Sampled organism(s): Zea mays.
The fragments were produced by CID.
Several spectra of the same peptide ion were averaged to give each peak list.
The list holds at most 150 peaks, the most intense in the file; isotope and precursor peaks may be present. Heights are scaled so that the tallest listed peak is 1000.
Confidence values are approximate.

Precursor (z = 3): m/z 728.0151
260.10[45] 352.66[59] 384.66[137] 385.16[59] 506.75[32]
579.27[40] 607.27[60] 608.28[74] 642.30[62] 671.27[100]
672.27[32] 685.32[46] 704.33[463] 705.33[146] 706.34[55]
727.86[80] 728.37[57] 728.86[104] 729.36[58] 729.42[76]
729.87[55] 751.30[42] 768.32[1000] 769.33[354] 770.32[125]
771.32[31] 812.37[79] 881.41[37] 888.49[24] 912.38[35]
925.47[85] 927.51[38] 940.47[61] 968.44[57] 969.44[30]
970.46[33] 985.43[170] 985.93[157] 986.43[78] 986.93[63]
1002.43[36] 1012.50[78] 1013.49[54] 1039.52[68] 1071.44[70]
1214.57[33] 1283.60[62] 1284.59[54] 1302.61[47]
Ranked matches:
#1 LVFEADHISMASIPGM[+15.9949]YER [0.99]
Formula: C96H148N24O30S2
Calculated mass: 2181.0235 Da
Cleavages seen: 8 of 18
Order taken from the database: L1-V2, F3-H7, M10-A11, G15-R19
Fragment ions:
m/z 352.66: y6-64^2
m/z 384.66: y6^2
m/z 385.16: y6^2+i
m/z 506.75: b9^2
m/z 607.27: y5-64
m/z 642.30: b12-18^2
m/z 671.27: y5
m/z 672.27: y5+i
m/z 704.33: y6-64
m/z 705.33: y6-64+i
m/z 706.34: y6-64+2i
m/z 751.30: y6-17
m/z 768.32: y6
m/z 769.33: y6+i
m/z 770.32: y6+2i
m/z 771.32: y6+3i
m/z 812.37: b7
m/z 881.41: y7
m/z 925.47: b8
m/z 968.44: y8
m/z 969.44: y8+i
m/z 970.46: y8+2i
m/z 985.43: y17^2
m/z 985.93: y17^2+i
m/z 986.43: y17^2+2i
m/z 986.93: y17^2+3i
m/z 1012.50: b9
m/z 1013.49: b9+i
m/z 1214.57: b11
m/z 1283.60: b12-18
m/z 1284.59: b12-18+i